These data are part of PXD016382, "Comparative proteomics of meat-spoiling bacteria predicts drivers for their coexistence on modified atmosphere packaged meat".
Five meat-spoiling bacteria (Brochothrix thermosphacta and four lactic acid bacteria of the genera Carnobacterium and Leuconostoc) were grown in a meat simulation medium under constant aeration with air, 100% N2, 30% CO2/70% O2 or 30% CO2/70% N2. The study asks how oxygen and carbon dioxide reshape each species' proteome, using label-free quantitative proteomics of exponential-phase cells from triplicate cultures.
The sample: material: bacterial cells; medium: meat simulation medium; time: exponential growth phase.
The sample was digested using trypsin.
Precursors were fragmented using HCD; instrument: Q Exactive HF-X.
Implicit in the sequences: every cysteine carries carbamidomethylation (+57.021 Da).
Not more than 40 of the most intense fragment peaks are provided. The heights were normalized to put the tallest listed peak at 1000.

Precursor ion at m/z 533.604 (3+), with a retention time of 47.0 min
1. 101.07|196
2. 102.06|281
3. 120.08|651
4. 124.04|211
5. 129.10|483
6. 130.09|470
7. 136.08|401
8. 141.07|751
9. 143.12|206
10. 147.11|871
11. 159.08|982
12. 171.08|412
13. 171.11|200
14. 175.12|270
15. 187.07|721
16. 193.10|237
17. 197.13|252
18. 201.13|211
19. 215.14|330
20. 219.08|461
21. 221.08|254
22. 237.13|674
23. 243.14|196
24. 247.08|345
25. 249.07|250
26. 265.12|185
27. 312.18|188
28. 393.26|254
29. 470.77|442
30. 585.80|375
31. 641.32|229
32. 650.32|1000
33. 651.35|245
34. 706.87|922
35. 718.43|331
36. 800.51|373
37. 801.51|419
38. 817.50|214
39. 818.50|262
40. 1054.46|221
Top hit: GEIEDDYRIDFVK
ID confidence: very high
Other contenders: none in contention
Modifications: none | Elemental formula: C71H107N17O25 | Intensity explained: 55% | Backbone bonds with an ion: 6 of 12 | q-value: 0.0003 | Order not fixed by the main ion series: G1-E2, Y7-D10, F11-V12
Fragment assignments: y1 +K = 147.11, y3 +FV = 393.26, y3(2+) = 197.13, y7(2+) = 470.77, y9(2+) +DD = 585.80, y10(2+) +E = 650.32, y11(2+) +I = 706.87, b2 +GE = 187.07, y1-H2O = 129.10, y1-NH3 = 130.09, y10-H2O(2+) = 641.32, a2 = 159.08, int EI-CO = 215.14, int EI = 243.14, imm. E = 102.06, imm. F = 120.08, imm. Y = 136.08